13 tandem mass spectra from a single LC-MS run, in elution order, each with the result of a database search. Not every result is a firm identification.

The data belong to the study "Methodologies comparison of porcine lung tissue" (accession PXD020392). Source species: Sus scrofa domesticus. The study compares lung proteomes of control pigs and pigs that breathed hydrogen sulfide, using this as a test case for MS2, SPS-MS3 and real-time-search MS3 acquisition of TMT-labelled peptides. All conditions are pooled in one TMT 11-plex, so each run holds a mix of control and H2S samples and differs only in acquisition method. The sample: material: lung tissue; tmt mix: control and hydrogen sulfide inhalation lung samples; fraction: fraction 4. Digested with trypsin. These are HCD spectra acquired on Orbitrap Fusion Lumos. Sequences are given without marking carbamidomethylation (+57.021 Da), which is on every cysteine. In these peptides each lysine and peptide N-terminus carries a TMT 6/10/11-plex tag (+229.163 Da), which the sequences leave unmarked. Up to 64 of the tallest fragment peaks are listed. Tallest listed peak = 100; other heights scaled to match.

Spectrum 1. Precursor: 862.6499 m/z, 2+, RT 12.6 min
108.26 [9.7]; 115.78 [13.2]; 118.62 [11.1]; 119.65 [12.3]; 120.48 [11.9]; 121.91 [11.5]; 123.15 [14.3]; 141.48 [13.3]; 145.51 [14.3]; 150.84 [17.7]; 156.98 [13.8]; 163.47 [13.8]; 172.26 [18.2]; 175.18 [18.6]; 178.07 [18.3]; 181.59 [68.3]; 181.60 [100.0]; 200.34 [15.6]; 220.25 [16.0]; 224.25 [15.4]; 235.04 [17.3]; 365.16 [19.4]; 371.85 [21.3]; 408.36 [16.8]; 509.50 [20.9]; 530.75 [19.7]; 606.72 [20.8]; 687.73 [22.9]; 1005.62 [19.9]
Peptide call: unidentified
Observed mass: 1723.285 Da

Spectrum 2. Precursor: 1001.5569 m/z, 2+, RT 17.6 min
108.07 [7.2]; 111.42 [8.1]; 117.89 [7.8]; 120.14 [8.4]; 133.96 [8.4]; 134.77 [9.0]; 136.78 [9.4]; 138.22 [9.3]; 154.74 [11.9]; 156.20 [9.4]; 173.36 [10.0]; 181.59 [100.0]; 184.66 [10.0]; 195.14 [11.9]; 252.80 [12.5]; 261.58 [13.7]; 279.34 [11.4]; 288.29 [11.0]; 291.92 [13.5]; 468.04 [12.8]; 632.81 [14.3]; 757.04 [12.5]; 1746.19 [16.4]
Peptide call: no reliable match
Observed mass: 2001.099 Da

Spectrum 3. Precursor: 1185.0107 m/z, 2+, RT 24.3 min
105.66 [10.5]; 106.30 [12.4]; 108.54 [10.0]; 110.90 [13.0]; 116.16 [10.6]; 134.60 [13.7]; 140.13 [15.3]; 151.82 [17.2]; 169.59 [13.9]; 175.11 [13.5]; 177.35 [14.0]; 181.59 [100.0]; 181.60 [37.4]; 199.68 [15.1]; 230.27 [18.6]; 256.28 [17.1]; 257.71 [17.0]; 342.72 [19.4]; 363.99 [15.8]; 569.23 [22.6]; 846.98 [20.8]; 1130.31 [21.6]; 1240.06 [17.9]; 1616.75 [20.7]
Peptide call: unidentified
Observed mass: 2368.007 Da

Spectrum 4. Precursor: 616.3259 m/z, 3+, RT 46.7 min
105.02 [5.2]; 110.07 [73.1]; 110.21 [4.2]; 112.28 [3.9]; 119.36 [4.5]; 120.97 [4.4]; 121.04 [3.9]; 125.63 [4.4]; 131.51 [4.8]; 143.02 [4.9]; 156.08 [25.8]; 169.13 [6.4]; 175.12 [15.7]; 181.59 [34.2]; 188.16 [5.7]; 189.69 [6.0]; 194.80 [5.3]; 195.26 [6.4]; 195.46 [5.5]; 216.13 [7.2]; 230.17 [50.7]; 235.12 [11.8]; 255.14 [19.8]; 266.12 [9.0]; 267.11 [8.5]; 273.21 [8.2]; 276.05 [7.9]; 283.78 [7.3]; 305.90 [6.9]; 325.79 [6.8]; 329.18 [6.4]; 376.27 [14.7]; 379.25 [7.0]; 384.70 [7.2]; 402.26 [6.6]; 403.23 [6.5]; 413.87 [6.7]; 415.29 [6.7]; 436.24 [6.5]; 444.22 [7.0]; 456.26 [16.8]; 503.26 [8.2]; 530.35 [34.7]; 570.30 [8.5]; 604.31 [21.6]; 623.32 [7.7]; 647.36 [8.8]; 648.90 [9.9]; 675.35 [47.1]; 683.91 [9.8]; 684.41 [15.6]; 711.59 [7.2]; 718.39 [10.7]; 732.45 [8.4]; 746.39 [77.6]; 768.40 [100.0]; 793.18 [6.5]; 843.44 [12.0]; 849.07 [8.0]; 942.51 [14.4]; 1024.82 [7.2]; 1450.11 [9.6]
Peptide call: GSETAAPVHPTNPSPR
Confidence: 99%
Backbone bonds with an ion: 10 of 15
Observed mass: 1845.956 Da
Peak assignments: 110.07 -> imm(H), 175.12 -> y1+, 230.17 -> whole tag, 235.12 -> HP internal, 255.14 -> y2-NH3+, 384.70 -> y7++, 444.22 -> y8-H2O++, 456.26 -> y4+, 503.26 -> b3+, 570.30 -> y5+, 604.31 -> b4+, 647.36 -> a5+, 675.35 -> b5+, 718.39 -> a6+, 746.39 -> b6+, 768.40 -> y7+, 843.44 -> b7+, 942.51 -> b8+

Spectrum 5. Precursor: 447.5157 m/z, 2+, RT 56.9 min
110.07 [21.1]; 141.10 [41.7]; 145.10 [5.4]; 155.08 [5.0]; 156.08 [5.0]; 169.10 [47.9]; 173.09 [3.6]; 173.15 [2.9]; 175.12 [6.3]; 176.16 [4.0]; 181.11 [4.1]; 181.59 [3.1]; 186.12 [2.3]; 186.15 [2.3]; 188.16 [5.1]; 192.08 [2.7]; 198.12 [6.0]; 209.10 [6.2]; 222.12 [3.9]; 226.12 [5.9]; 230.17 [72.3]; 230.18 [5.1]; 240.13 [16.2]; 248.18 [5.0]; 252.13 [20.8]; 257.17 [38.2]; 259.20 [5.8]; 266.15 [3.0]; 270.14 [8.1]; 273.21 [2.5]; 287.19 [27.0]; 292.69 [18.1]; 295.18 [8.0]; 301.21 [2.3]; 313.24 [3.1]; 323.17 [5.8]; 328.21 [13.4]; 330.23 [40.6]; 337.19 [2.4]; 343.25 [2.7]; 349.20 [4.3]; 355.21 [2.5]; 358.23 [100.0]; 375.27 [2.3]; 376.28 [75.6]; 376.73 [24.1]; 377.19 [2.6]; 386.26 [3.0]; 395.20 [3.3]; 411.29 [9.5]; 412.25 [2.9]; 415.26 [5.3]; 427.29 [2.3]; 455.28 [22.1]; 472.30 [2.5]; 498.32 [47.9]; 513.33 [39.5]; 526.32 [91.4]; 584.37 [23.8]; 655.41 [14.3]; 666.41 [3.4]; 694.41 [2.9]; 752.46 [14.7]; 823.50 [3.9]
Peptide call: unidentified
Observed mass: 893.017 Da

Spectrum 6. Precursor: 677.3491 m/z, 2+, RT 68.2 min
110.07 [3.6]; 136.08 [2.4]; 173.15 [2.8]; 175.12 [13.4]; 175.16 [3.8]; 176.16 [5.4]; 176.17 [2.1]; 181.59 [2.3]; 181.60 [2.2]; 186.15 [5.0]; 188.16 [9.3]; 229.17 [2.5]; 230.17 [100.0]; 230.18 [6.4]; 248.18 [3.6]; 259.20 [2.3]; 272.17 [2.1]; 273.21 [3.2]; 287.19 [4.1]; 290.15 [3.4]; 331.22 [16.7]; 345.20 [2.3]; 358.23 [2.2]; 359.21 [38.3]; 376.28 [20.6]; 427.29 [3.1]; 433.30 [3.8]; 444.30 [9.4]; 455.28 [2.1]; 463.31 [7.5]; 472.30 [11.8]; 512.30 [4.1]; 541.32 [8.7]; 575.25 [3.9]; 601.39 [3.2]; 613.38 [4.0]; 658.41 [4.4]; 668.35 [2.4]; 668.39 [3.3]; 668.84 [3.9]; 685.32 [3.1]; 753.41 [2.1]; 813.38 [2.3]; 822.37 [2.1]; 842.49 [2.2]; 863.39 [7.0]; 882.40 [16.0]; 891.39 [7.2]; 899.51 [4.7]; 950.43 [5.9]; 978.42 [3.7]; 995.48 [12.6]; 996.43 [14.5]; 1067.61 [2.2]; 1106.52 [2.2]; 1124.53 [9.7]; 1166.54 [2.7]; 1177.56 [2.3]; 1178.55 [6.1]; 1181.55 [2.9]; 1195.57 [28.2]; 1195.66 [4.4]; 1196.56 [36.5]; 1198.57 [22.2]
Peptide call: no confident match
Observed mass: 1352.684 Da

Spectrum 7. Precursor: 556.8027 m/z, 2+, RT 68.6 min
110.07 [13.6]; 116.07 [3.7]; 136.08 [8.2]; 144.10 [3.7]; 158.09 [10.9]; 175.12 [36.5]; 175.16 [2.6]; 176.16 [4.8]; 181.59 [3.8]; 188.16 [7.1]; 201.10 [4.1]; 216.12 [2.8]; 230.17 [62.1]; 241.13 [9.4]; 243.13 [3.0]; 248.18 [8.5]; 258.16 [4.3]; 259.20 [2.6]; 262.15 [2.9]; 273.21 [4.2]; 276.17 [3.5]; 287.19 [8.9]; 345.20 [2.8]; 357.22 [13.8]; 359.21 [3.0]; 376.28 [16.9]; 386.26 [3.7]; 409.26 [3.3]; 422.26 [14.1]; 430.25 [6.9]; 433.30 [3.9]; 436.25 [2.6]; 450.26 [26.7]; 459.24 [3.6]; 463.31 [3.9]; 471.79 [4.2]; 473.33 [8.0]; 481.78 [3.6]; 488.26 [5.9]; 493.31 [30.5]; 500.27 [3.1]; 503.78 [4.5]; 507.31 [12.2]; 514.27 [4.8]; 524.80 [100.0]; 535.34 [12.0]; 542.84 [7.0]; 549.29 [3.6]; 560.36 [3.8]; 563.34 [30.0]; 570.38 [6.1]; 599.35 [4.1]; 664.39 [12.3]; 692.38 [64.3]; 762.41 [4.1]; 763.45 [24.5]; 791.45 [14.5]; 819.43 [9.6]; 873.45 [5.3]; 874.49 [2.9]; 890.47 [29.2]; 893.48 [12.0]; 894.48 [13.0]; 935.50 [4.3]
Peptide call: GYIEVM(ox)R
Confidence: 75%
Observed mass: 1111.591 Da
Peak assignments: 136.08 -> imm(Y), 158.09 -> y1-NH3+, 175.12 -> y1+, 230.17 -> whole tag, 258.16 -> y2-CH4SO+, 259.20 -> a1+, 287.19 -> b1+, 357.22 -> y3-CH4SO+, 422.26 -> a2+, 450.26 -> b2+, 524.80 -> precursor-CH4SO++, 535.34 -> a3+, 563.34 -> b3+, 599.35 -> y5-CH4SO+, 664.39 -> a4+, 692.38 -> b4+, 762.41 -> y6-CH4SO+, 763.45 -> a5+, 791.45 -> b5+, 874.49 -> b6-CH4SO+

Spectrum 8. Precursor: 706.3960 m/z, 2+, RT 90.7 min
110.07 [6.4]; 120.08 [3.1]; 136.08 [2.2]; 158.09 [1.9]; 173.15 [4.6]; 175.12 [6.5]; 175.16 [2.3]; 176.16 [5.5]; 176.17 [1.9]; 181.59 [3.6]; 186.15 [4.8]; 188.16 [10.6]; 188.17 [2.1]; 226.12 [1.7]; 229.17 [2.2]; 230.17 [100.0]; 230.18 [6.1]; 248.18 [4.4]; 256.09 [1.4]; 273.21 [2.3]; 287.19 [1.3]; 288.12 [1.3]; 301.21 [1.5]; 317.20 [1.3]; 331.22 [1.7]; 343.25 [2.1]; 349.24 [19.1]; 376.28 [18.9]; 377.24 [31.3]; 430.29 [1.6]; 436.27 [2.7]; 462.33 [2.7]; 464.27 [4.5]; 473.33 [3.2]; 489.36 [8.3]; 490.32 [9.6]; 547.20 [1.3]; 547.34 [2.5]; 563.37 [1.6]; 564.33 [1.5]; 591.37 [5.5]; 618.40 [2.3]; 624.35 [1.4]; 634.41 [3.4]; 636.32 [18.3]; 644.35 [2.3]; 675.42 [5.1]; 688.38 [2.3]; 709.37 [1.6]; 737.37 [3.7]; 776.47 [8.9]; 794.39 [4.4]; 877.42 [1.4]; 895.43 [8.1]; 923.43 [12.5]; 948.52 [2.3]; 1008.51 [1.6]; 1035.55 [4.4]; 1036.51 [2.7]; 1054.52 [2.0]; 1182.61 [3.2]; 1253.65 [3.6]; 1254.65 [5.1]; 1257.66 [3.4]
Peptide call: FSSQDELK
Confidence: 65%
Observed mass: 1410.777 Da
Peak assignments: 120.08 -> imm(F), 230.17 -> whole tag, 349.24 -> a1+, 376.28 -> y1+, 377.24 -> b1+, 436.27 -> a2+, 464.27 -> b2+, 489.36 -> y2+, 618.40 -> y3+, 794.39 -> b5+, 895.43 -> a6+, 923.43 -> b6+, 948.52 -> y6+, 1008.51 -> a7+, 1035.55 -> y7+, 1036.51 -> b7+

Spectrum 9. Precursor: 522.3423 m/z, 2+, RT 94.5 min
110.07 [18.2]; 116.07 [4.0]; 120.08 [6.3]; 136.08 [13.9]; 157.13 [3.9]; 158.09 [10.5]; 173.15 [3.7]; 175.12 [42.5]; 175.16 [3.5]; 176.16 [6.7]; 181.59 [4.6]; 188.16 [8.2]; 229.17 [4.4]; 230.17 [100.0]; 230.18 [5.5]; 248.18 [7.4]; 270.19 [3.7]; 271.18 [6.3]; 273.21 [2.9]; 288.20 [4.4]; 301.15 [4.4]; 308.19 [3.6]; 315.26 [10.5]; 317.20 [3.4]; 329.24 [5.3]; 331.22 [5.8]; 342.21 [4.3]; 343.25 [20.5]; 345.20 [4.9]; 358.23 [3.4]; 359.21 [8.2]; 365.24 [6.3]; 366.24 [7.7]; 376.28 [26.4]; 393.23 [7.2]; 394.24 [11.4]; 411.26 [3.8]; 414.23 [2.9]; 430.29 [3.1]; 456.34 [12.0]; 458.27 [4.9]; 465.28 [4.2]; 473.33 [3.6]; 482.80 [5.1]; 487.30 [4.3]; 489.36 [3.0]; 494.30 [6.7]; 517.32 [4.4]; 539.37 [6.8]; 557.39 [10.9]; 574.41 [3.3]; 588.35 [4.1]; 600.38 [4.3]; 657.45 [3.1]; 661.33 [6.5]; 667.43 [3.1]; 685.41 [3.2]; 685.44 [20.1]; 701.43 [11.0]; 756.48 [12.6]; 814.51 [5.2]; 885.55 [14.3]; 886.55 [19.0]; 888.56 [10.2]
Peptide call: LITQALR
Confidence: 85%
Backbone bonds with an ion: 6 of 6
Observed mass: 1042.670 Da
Peak assignments: 158.09 -> y1-NH3+, 175.12 -> y1+, 230.17 -> whole tag, 270.19 -> y2-H2O+, 271.18 -> y2-NH3+, 288.20 -> y2+, 301.15 -> TQA internal, 315.26 -> a1+, 342.21 -> y3-NH3+, 343.25 -> b1+, 414.23 -> ITQA internal, 456.34 -> b2+, 487.30 -> y4+, 539.37 -> b3-H2O+, 557.39 -> b3+, 588.35 -> y5+, 657.45 -> a4+, 667.43 -> b4-H2O+, 685.44 -> b4+, 701.43 -> y6+, 756.48 -> b5+

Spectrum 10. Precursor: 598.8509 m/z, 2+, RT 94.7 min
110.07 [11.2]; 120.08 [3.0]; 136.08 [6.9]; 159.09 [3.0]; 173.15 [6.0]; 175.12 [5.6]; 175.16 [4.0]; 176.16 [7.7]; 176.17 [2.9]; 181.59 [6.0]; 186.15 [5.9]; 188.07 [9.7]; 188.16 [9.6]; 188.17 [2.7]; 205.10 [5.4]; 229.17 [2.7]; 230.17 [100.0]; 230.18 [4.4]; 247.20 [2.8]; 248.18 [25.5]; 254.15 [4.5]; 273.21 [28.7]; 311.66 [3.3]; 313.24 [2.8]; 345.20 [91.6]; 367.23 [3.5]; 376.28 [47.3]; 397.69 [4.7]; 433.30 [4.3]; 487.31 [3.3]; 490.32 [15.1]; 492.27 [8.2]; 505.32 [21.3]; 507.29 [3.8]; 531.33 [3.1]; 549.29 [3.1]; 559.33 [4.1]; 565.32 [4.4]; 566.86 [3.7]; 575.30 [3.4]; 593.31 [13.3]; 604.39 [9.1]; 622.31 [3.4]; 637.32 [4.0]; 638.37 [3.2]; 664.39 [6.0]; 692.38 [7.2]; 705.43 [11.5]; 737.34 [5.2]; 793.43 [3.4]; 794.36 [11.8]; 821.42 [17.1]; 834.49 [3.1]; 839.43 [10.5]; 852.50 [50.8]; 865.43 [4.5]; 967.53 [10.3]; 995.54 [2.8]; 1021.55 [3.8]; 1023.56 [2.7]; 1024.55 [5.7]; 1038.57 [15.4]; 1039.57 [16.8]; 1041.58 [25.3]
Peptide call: no peptide assigned
Observed mass: 1195.687 Da

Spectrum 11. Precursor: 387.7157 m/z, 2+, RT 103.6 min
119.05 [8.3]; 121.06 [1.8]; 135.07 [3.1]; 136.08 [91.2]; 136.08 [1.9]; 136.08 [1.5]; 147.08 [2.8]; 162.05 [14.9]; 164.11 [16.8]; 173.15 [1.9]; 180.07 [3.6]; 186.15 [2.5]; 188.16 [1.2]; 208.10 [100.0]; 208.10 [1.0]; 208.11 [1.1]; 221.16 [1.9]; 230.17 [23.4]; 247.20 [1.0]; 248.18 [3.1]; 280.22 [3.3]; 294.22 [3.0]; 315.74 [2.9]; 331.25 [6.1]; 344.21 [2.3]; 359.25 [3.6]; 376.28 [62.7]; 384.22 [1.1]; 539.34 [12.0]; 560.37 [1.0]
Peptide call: no confident match
Observed mass: 773.417 Da

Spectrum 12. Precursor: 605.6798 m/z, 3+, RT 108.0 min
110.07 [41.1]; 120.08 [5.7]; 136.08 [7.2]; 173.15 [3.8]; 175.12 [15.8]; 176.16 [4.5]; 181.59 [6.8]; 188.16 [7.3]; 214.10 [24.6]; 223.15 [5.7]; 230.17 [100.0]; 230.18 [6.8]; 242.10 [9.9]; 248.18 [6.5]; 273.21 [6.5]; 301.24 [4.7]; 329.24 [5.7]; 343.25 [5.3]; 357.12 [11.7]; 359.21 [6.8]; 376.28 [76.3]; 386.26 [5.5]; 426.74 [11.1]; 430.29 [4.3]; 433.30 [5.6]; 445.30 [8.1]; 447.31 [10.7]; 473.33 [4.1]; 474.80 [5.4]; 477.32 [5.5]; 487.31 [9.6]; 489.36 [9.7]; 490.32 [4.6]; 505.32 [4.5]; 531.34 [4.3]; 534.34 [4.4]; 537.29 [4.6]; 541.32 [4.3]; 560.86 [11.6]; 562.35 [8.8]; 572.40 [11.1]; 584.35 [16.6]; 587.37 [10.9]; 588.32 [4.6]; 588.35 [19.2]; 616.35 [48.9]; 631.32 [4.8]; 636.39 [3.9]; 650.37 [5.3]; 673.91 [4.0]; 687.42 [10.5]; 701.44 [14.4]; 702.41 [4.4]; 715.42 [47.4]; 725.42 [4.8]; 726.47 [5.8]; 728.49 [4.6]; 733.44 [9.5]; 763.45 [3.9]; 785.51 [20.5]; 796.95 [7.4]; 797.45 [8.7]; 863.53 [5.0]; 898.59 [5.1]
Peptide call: SGYLLKPEFM(ox)R
Confidence: 60%
Observed mass: 1814.018 Da
Peak assignments: 120.08 -> imm(F), 136.08 -> imm(Y), 175.12 -> y1+, 230.17 -> whole tag, 537.29 -> b3+, 560.86 -> b6++, 584.35 -> precursor-CH4SO+++, 631.32 -> y5-CH4SO+, 650.37 -> b4+, 673.91 -> b8++, 763.45 -> b5+

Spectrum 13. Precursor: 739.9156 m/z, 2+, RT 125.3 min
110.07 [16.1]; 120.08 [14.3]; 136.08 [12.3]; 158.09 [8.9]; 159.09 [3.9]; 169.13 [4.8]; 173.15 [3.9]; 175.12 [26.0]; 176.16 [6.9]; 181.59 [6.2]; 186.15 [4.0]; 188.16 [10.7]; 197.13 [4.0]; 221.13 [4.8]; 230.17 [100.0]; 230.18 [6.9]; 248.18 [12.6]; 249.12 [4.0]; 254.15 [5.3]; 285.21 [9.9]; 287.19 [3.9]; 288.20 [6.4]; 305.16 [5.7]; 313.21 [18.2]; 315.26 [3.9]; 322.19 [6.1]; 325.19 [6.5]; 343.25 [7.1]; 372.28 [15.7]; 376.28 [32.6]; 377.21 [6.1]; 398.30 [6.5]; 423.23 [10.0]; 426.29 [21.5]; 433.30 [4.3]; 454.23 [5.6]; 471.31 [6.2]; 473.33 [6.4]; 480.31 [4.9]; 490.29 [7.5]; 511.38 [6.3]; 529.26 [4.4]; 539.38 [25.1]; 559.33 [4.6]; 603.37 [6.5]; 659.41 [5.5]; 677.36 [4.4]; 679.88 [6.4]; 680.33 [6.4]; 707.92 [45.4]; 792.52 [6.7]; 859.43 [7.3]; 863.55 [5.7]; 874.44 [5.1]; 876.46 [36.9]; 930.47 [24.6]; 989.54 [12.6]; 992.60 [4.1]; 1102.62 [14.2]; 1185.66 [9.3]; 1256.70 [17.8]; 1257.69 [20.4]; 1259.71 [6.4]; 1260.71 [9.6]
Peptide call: none found
Observed mass: 1477.817 Da